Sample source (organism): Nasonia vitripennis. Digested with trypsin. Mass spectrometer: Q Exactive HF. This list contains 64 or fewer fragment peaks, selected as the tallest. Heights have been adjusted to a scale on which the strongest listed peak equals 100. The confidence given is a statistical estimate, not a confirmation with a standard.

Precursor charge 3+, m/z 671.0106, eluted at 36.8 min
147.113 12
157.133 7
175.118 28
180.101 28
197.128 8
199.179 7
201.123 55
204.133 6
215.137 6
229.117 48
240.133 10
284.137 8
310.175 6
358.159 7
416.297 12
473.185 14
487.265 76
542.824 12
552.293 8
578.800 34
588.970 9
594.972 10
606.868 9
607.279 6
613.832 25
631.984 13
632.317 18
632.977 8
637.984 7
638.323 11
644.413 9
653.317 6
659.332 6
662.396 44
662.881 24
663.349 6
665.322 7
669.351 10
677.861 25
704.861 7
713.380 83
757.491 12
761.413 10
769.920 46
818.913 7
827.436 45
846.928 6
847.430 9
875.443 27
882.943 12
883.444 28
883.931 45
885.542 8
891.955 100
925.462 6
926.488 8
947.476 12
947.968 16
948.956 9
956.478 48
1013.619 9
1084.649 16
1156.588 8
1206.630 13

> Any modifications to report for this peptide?
None.

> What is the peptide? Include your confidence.
VEEDIAQHNTLTSEIRR
How sure: firm, 99%

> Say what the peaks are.
175.118,y1
197.128,int(TL-H2O)
201.123,a2
215.137,int(TL)
229.117,b2
358.159,b3
473.185,b4
594.972,y15 3+
613.832,y10 2+
637.984,y16 3+
638.323,y16 3+ isotope
669.351,y11-NH3 2+
677.861,y11 2+
704.861,y12-NH3 2+
713.380,y12 2+
769.920,y13 2+
827.436,y14 2+
882.943,y15-H2O 2+
883.444,y15-NH3 2+
891.955,y15 2+
947.476,y16-H2O 2+
947.968,y16-NH3 2+
956.478,y16 2+
Probable co-eluting peptide: EKAQQLLDKLR, charge 2, m/z 671.39; its peaks: y3 416.297, y6 757.491, b8 926.488, y9 1084.649